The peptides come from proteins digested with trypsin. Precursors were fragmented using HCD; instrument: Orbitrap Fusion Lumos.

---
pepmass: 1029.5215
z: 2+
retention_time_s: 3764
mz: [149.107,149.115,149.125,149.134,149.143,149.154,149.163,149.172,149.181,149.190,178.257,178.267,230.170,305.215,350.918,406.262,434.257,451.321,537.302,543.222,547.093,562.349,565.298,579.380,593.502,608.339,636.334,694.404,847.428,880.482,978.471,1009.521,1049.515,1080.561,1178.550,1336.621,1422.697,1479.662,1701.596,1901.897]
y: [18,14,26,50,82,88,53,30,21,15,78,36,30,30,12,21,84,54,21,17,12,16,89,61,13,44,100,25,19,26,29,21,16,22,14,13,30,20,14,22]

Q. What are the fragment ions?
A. 451.321 = y1; 579.380 = y2; 694.404 = y3; 880.482 = y4; 1009.521 = y5; 1080.561 = y6; 1422.697 = y9; 434.257 = b1; 565.298 = b2; 636.334 = b3; 847.428 = b5; 978.471 = b6; 1049.515 = b7; 1178.550 = b8; 1479.662 = b10; 562.349 = y2-NH3; 406.262 = a1; 537.302 = a2; 608.339 = a3; 543.222 = int(PNMAE); 305.215 = tag ion

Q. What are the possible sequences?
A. [+304.2071]-EMAPNMAEWDQK[+304.2071], 0.99